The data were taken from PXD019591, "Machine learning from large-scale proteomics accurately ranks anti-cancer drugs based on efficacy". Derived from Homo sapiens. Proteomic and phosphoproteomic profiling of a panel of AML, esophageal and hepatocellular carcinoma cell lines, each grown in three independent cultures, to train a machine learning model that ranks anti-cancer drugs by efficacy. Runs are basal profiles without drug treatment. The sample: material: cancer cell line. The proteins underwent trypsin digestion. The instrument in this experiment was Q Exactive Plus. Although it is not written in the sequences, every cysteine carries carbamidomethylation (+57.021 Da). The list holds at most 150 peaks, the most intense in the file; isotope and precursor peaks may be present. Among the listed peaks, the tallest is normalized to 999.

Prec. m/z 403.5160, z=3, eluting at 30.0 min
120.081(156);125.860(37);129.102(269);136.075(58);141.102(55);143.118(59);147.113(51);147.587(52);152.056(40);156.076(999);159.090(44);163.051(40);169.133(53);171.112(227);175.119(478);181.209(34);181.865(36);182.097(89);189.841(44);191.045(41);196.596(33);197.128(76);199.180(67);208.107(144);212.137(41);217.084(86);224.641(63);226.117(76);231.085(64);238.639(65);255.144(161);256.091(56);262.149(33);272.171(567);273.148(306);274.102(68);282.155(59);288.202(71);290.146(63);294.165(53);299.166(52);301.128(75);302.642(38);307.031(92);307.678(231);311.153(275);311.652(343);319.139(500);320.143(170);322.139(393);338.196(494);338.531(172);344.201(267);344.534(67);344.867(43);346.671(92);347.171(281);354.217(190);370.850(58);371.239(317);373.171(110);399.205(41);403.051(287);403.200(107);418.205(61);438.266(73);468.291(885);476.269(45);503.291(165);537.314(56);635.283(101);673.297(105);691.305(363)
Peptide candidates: {"HRS[Phospho]LS[Phospho]PVPR": "firm, 99%"}
Modified residues: phosphorylation on S3 and phosphorylation on S5
Molecular formula: C45H79N17O18P2
Explained intensity: 29%
Stretches of unproven order: H1-R2
Fragment annotation:
175.119	y1
272.171	y2
371.239	y3
468.291	y4
635.283	y5
294.165	b2
147.587	b2²⁺
231.085	b3²⁺
255.144	y2-NH3
537.314	y5-H3PO4
182.097	b3-H3PO4²⁺
476.269	b4-H3PO4
238.639	b4-H3PO4²⁺
322.139	b5-H3PO4²⁺